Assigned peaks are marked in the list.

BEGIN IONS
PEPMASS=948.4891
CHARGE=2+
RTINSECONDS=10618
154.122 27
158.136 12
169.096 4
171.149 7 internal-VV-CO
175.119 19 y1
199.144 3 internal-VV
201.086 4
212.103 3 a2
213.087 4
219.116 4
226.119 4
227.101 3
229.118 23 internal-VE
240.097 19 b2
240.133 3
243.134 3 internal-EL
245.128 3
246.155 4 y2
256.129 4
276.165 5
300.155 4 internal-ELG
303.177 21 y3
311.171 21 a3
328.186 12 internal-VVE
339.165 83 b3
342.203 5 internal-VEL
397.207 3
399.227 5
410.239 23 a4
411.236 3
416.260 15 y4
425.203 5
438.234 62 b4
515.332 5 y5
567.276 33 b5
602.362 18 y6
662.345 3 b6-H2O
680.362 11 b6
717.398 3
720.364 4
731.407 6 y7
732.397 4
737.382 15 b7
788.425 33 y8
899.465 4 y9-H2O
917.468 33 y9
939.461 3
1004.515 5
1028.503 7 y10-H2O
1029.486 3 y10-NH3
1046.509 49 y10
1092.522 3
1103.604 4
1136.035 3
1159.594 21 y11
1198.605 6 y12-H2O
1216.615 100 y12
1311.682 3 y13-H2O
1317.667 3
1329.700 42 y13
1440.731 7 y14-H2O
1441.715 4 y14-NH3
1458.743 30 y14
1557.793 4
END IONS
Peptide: [-17.0265]-QQVVELGLEEGESVLGAR (0.99)
Modified residues: cyclisation to pyroglutamate on the N-terminus; Chemical formula: C81H134N22O30; Mass error: +0.0 ppm; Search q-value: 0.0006; Source protein: Uncharacterized protein (CHLRE_03g193050v5, A0A2K3DYG2); Protein positions: 567-584; Organism: Chlamydomonas reinhardtii; Order taken from the database: Q1-Q2

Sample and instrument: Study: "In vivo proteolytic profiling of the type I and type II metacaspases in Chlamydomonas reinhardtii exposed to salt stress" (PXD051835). Biological source: Chlamydomonas reinhardtii. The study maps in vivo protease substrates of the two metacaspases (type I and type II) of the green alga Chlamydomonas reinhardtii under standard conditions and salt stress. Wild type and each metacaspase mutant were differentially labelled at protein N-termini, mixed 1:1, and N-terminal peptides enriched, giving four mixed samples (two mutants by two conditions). Cell lysis, protein N-termini and lysines butyrylated with light (wild type) or heavy 13C4 (mutant) NHS-butyrate, 1:1 mixing, ArgC-like trypsin digestion, SCX N-terminal peptide enrichment, methionine oxidation; nanoLC C18, Q Exactive HF DDA top-8. Recorded for this sample: material: cells; extract: N-terminal peptides enriched by strong cation exchange; mix: wild type (light label) and metacaspase mutant (heavy label). Digestion of the proteins employed trypsin. Setup: Q Exactive HF, HCD.